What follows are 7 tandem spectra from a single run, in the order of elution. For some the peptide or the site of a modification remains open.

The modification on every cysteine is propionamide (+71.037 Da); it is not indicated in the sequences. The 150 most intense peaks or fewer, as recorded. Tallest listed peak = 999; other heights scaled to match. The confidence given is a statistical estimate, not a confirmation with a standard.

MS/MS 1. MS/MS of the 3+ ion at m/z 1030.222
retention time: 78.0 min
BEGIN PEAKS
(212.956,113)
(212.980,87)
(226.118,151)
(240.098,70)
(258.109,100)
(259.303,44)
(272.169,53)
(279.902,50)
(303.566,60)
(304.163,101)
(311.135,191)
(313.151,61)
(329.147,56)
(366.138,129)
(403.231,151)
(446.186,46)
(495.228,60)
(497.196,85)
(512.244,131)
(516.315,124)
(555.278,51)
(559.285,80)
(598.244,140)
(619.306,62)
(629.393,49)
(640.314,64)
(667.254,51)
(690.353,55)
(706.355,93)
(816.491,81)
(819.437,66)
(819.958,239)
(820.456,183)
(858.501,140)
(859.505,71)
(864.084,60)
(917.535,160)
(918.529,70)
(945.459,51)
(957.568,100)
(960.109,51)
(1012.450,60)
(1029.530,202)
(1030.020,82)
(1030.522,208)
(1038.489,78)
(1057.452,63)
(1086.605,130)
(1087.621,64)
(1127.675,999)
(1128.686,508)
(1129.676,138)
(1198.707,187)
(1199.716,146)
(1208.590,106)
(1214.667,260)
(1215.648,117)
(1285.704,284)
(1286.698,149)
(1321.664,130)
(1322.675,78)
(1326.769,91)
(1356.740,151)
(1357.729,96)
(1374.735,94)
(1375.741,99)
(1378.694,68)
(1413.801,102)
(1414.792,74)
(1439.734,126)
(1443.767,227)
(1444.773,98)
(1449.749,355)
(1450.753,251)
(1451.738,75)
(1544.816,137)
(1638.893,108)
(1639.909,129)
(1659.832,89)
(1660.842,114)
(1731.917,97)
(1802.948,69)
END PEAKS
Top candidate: LYAAILQQKEQAADTSAAQEVTQLLVER isolated at M+1
ID confidence: 0.85
Other contenders: none in contention
Modifications: none | Chemical formula: C134H223N37O46 | Organism: Bos taurus | Stretches of unproven order: L1-A13, T22-Q23, E27-R28
Assigned peaks:
- 304.163: y2 +ER
- 403.231: y3 +V
- 516.315: y4 +L
- 629.393: y5 +L
- 858.501: y7 +TQ
- 957.568: y8 +V
- 1086.605: y9 +E
- 1214.667: y10 +Q
- 1285.704: y11 +A
- 1356.740: y12 +A
- 1443.767: y13 +S
- 1544.816: y14 +T
- 1659.832: y15 +D
- 1802.948: b17
- 258.109: internal AAD
- 311.135: internal EQA-18
- 329.147: internal EQA
- 859.505: y7+i
- 1286.698: y11+i
- 1444.773: y13+i
- 1660.842: y15+i

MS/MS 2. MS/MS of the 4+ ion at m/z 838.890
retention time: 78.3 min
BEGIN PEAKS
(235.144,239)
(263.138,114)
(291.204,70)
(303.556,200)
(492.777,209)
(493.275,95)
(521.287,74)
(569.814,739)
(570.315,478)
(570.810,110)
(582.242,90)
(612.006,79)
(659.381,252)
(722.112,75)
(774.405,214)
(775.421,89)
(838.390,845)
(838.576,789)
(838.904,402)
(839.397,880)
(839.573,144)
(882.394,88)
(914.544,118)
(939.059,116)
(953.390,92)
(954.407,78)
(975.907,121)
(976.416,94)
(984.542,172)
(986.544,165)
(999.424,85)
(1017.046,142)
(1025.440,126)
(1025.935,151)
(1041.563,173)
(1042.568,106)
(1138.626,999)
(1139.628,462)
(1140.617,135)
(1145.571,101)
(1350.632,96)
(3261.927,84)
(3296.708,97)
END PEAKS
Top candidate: YVGFDSWDKYQM[+15.9949]GDQNVYPGPIDNSGLLR isolated at M+2
ID confidence: 0.75
Other contenders: YVGFDSW[+15.9949]DKYQMGDQNVYPGPIDNSGLLR isolated at M+2 (prob. 0.10)
The site of the modification is ambiguous.
Organism: Bos taurus
Assigned peaks, assuming the first:
- 659.381: y6
- 774.405: y7 +D
- 984.542: y9 +PI
- 492.777: y9^2
- 1041.563: y10 +G
- 521.287: y10^2
- 1138.626: y11 +P
- 569.814: y11^2
- 263.138: b2 +YV
- 975.907: b16^2
- 1025.440: b17^2 +V
- 235.144: a2
- 838.390: parent^4
- 493.275: y9^2+i
- 570.315: y11^2+i
- 976.416: b16^2+i
- 1025.935: b17^2+i
- 1042.568: y10+i
- 1139.628: y11+i

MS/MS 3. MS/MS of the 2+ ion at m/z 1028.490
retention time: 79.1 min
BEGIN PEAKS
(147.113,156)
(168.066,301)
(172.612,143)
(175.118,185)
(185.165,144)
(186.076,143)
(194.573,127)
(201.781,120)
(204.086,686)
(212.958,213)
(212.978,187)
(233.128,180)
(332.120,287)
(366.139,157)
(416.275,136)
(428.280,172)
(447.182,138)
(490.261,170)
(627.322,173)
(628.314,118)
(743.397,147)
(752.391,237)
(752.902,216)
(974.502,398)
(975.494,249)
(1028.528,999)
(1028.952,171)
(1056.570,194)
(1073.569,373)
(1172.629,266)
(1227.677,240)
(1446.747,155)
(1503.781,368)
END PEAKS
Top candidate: DSFSDPYAVVSFLHQSQK isolated at M+1
ID confidence: 0.90
Other contenders: none in contention
Modifications: none | Chemical formula: C93H135N23O30 | Organism: Bos taurus | Stretches of unproven order: D1-D5, P6-A8, S11-L13, Q15-Q17
Assigned peaks:
- 147.113: y1 +K
- 490.261: y4 +QSQ
- 627.322: y5 +H
- 974.502: y8 +SFL
- 1073.569: y9 +V
- 1172.629: y10 +V
- 1503.781: y13 +PYA
- 752.391: y13^2
- 743.397: y13-18^2
- 332.120: b3-18

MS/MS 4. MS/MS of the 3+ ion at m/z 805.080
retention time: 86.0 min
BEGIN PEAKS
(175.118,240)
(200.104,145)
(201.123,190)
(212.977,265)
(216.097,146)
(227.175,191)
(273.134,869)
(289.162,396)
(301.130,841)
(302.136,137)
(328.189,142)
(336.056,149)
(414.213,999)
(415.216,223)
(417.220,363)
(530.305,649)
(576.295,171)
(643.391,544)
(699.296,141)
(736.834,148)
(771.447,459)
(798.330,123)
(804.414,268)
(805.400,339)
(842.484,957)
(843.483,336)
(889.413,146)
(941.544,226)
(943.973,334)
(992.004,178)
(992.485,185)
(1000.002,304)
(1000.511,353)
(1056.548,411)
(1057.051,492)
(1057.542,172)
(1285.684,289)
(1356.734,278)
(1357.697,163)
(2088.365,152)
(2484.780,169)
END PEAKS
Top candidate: NWLLFACHATNEVAQLIQGGR isolated at M+1
ID confidence: 0.99
Other contenders: none in contention
Modifications: only the fixed ones | Chemical formula: C107H166N32O30S | Organism: Bos taurus | Stretches of unproven order: N1-W2, L4-H8, T10-E12
Assigned peaks:
- 175.118: y1 +R
- 289.162: y3 +GG
- 417.220: y4 +Q
- 530.305: y5 +I
- 643.391: y6 +L
- 771.447: y7 +Q
- 842.484: y8 +A
- 941.544: y9 +V
- 1285.684: y12 +TNE
- 1356.734: y13 +A
- 1000.002: y18^2
- 1056.548: y19^2 +L
- 301.130: b2 +NW
- 414.213: b3 +L
- 273.134: a2
- 200.104: internal AQ
- 216.097: internal TN
- 227.175: internal LL
- 302.136: b2+i
- 415.216: b3+i
- 843.483: y8+i
- 1000.511: y18^2+i
- 1057.051: y19^2+i

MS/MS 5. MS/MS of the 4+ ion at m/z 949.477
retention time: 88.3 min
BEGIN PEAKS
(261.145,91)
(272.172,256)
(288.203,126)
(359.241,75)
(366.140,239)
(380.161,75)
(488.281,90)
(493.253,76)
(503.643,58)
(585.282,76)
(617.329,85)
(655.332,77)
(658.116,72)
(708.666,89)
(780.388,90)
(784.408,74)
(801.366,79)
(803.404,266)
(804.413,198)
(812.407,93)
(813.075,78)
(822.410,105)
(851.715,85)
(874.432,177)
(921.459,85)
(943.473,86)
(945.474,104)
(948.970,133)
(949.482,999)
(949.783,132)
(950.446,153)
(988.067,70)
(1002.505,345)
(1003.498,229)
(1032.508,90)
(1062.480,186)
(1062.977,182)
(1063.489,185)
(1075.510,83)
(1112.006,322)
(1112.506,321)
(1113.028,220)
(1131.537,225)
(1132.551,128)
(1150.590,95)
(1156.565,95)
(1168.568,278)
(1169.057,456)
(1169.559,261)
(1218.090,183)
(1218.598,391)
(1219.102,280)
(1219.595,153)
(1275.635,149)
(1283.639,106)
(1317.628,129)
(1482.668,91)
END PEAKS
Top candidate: KHSDAATVLEQYAQDHEEAVLVLLEGAAWEEALR isolated at M+3
ID confidence: 0.90
Other contenders: none in contention
Modifications: none | Chemical formula: C167H259N45O56 | Organism: Bos taurus | Stretches of unproven order: K1-A19, L33-R34
Assigned peaks:
- 288.203: y2 +LR
- 359.241: y3 +A
- 488.281: y4 +E
- 617.329: y5 +E
- 803.404: y6 +W
- 874.432: y7 +A
- 945.474: y8 +A
- 1002.505: y9 +G
- 1131.537: y10 +E
- 1062.480: b19^2
- 708.666: b19^3
- 1112.006: b20^2 +V
- 1168.568: b21^2 +L
- 1218.090: b22^2 +V
- 812.407: b22^3
- 804.413: y6+i
- 1062.977: b19^2+i
- 1112.506: b20^2+i
- 1218.598: b22^2+i
- 1219.102: b22^2+2i
- 1219.595: b22^2+3i

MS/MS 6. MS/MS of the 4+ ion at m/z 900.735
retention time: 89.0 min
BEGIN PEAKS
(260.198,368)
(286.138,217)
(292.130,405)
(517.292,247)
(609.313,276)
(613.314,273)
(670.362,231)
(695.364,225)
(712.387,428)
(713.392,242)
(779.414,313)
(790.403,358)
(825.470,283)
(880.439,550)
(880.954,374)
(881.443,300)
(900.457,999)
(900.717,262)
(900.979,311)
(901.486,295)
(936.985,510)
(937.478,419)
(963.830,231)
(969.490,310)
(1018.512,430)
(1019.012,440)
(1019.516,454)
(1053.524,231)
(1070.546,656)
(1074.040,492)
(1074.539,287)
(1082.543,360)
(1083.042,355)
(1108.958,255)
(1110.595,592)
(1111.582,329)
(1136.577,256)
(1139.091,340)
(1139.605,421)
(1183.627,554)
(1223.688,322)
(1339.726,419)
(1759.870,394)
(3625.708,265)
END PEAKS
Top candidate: LELGAEVLVEGLVLQYLYQEGVLTESHVQEIK isolated at M+1
ID confidence: 0.99
Other contenders: none in contention
Modifications: none | Chemical formula: C164H264N38O52 | Stretches of unproven order: L1-E6, V9-G11, Y18-E20, G21-V22, E25-V28, Q29-E30, I31-K32
Assigned peaks:
- 260.198: y2 +IK
- 517.292: y4 +QE
- 969.490: y8
- 1070.546: y9 +T
- 1183.627: y10 +L
- 1339.726: y12 +GV
- 670.362: y12^2
- 1759.870: y15 +YQE
- 880.439: y15^2
- 936.985: y16^2 +L
- 1018.512: y17^2 +Y
- 1082.543: y18^2 +Q
- 1139.091: y19^2 +L
- 613.314: b6
- 712.387: b7 +V
- 825.470: b8 +L
- 1110.595: b11 +VEG
- 1223.688: b12 +L
- 1053.524: y9-17
- 790.403: y14-17^2
- 1074.040: y18-17^2
- 286.138: internal VEG
- 292.130: internal QY
- 713.392: b7+i
- 937.478: y16^2+i
- 1019.012: y17^2+i
- 1019.516: y17^2+2i
- 1074.539: y18-17^2+i
- 1083.042: y18^2+i

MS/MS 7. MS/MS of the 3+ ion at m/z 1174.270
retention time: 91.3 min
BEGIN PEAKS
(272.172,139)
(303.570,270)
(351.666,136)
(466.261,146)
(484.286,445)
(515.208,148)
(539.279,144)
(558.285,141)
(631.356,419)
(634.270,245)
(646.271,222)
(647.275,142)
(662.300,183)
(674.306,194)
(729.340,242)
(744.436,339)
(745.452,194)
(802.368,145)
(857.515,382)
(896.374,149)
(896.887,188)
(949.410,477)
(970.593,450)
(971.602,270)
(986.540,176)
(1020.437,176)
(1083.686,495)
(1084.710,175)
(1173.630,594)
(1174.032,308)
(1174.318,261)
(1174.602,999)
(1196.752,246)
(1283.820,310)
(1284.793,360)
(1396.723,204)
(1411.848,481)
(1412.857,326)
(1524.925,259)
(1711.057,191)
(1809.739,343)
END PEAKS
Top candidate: SPSQDTLGYSVADEETEWLQSLLLLLFHSLK isolated at M+1
ID confidence: 0.90
Other contenders: none in contention
Modifications: none | Chemical formula: C160H247N37O52 | Organism: Bos taurus | Stretches of unproven order: S1-D5, T6-L7, G8-Y9, S10-E17, H28-K31
Assigned peaks:
- 484.286: y4
- 631.356: y5 +F
- 744.436: y6 +L
- 857.515: y7 +L
- 970.593: y8 +L
- 1083.686: y9 +L
- 1196.752: y10 +L
- 1283.820: y11 +S
- 1411.848: y12 +Q
- 1524.925: y13 +L
- 1711.057: y14 +W
- 515.208: b5
- 729.340: b7 +TL
- 949.410: b9 +GY
- 1809.739: b17
- 971.602: y8+i
- 1412.857: y12+i

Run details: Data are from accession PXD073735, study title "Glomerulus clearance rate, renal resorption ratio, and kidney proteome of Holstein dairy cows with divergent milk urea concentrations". This sample is of Bos taurus origin. Sample conditions: strain: German Holstein; material: kidney cortex and medulla; medium: total mixed ration, 15% crude protein. Protease used: trypsin. The spectra were recorded on Q Exactive HF.